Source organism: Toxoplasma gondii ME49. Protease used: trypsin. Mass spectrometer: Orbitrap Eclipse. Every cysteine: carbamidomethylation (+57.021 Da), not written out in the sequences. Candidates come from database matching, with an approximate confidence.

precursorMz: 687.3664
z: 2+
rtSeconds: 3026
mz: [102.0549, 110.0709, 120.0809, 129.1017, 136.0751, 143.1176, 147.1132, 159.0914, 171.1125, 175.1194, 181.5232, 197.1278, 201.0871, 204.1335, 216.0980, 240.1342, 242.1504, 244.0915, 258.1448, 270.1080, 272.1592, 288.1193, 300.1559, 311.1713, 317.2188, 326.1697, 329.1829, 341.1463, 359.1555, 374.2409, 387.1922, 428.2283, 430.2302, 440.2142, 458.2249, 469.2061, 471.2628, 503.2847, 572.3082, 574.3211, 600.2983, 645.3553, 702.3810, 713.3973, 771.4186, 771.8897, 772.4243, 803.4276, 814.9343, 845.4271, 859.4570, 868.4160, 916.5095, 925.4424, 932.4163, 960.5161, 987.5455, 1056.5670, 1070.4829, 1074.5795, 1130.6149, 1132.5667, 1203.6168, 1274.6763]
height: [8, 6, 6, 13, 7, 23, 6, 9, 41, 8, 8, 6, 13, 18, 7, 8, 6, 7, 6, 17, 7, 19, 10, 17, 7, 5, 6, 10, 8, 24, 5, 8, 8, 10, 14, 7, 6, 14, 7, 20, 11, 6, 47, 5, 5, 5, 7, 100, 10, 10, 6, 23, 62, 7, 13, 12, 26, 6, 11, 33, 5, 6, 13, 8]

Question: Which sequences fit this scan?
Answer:
- VAESAITGAAEGIGK	secure, 99%

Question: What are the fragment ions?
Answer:
imm(E) 102.0549
y1-H2O 129.1017
a2 143.1176
y1 147.1132
b2 171.1125
AE internal 201.0871
y2 204.1335
AES-H2O internal 270.1080
a3 272.1592
AES internal 288.1193
b3 300.1559
y3 317.2188
AESA internal 359.1555
y4 374.2409
b4 387.1922
a5 430.2302
b5-H2O 440.2142
b5 458.2249
y5 503.2847
y6 574.3211
y7 645.3553
y8 702.3810
y9 803.4276
y10 916.5095
y11 987.5455
y12-H2O 1056.5670
y12 1074.5795
y13 1203.6168
y14 1274.6763